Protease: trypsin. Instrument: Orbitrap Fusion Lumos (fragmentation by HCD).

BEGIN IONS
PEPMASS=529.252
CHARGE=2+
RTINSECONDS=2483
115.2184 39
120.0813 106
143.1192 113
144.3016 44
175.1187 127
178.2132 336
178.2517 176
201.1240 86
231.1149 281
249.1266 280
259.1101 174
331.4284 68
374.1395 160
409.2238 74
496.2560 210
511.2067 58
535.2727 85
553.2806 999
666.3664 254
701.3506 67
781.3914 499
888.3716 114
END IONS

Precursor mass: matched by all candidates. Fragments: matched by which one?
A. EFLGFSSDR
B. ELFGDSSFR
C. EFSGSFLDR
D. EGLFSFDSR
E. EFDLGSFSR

E
A count of matched b and y ions gives 2 for A, 3 for B, 2 for C, 1 for D and 6 for E.

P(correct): 0.99
Fragment assignments: 120.0813 (imm. F), 175.1187 (y1), 249.1266 (a2), 259.1101 (b2-H2O), 374.1395 (b3-H2O), 409.2238 (y3), 496.2560 (y4), 535.2727 (y5-H2O), 553.2806 (y5), 666.3664 (y6), 781.3914 (y7)